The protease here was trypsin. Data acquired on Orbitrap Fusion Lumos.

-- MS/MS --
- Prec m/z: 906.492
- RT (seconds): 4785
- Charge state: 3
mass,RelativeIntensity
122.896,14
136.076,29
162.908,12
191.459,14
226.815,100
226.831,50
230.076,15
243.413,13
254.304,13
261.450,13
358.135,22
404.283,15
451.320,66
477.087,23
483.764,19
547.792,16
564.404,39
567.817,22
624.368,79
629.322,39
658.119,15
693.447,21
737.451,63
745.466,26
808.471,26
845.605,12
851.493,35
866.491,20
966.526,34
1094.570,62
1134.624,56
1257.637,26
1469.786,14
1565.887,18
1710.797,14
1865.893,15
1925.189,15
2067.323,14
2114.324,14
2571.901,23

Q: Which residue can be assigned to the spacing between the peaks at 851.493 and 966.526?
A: gap=115.033; residue=aspartate (D); residue mass=115.027

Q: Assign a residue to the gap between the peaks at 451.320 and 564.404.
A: The match is leucine or isoleucine (L/I): gap 113.084, residue mass 113.084.

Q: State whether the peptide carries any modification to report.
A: Yes. Modification list: a TMTpro tag on the N-terminus and a TMTpro tag on K18.

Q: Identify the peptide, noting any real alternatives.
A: [+304.2071]-VGYINDQYVLNPTQDELK[+304.2071] [secure]

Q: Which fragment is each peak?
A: 136.076 [imm Y], 230.076 [internal ND], 358.135 [internal NDQ], 404.283 [b1], 451.320 [y1], 564.404 [y2], 567.817 [y7²⁺], 624.368 [b3], 693.447 [y3], 737.451 [b4], 808.471 [y4], 851.493 [b5], 966.526 [b6], 1094.570 [b7], 1134.624 [y7], 1257.637 [b8], 1469.786 [b10]

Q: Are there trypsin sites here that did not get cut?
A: The peptide contains none.

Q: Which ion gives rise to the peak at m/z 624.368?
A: The ion b3 accounts for m/z 624.368: the first 3 residues (VGY), charge 1+.